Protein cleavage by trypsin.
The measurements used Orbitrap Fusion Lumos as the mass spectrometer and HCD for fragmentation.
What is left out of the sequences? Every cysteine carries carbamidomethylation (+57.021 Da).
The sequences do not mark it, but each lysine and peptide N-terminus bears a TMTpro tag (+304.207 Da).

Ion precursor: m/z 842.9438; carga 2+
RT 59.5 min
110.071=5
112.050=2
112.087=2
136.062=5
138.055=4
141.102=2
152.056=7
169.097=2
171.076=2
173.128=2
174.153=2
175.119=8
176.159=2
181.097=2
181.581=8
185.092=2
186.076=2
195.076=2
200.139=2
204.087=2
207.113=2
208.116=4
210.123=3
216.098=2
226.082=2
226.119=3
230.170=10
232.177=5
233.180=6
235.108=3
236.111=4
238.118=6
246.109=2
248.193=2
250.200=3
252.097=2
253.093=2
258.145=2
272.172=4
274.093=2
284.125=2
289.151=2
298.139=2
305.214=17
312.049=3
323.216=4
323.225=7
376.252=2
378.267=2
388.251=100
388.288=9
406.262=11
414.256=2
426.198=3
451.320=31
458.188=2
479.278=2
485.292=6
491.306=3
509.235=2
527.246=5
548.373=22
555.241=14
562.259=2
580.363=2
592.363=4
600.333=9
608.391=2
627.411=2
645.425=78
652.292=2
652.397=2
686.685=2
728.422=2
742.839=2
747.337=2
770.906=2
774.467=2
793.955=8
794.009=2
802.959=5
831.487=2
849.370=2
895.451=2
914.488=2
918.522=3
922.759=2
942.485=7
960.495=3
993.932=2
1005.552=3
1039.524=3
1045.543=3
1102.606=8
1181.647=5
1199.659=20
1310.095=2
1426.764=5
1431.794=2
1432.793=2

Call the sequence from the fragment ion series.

The precursor has m/z 842.9438 and charge 2+, which gives a neutral mass of 1683.873 Da.

The y series goes from the C-terminus, and its starting value is water plus a proton (19.018):
y1 451.320: +432.302 = K(+304.21)
y2 548.373: +97.053 = P
y3 645.425: +97.052 = P
y4 774.467: +129.042 = E
y5 831.487: +57.020 = G
y6 918.522: +87.035 = S
y7 1005.552: +87.030 = S
y8 1102.606: +97.054 = P
y9 1199.659: +97.053 = P
Step from the final y ion to the whole peptide (MH+): 485.22 = T(+79.97) with the terminal +304.21

The spectrum is assigned to T[+79.9663]PPSSGEPPK, calculated mass 1683.873 Da.

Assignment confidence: high, 99%
Fragment matches: 645.43 = y(3); 451.32 = y(1); 548.37 = y(2); 1199.66 = y(9); 305.21 = whole tag; 555.24 = int PPSSGE; 600.33 = y(9)^2; 793.96 = precursor-98^2; 1102.61 = y(8); 942.49 = b(7)-98; 1181.65 = y(9)-18; 918.52 = y(6); 1005.55 = y(7); 426.20 = int PPSSG; 831.49 = y(5); 458.19 = int PSSGE; 774.47 = y(4); 284.13 = int GEP; 627.41 = y(3)-18